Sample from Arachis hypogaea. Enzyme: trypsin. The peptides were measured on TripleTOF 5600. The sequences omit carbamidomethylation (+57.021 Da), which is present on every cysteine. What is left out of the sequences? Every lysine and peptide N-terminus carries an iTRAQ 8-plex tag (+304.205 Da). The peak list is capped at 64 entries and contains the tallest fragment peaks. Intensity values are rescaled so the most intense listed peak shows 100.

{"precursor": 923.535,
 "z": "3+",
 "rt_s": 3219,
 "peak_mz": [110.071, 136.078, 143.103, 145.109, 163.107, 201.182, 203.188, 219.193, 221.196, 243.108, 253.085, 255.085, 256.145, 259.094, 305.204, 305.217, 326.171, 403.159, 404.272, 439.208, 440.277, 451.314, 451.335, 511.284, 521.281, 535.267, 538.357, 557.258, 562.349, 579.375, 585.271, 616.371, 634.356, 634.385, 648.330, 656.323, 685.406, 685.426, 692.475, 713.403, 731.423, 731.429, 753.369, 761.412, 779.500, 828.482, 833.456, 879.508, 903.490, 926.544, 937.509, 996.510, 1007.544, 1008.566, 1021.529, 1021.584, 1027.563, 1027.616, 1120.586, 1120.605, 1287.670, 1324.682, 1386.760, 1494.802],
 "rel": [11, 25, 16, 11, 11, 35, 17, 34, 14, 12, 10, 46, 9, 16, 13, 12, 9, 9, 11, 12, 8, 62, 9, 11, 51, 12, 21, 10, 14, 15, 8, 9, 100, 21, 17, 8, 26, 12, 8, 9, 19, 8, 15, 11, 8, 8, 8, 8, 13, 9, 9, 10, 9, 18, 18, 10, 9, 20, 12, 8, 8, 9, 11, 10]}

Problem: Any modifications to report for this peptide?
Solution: No, none to report.

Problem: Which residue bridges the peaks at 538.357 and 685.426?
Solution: A residue mass of 147.068, that of phenylalanine (F), matches the observed gap of 147.069.

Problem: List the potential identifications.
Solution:
1. TDLPPPTFNVNQLTQLFSK: near certain, 99%

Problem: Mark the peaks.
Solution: int(DLP) = 326.171, y1 = 451.314, b2 = 521.281, y2 = 538.357, b3-H2O = 616.371, y3 = 685.426, b4-H2O = 713.403, b4 = 731.423, b5 = 828.482, y5 = 926.544, b7-H2O = 1008.566, y6 = 1027.616, b9 = 1287.670, b10 = 1386.760

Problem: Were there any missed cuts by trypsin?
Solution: No, none.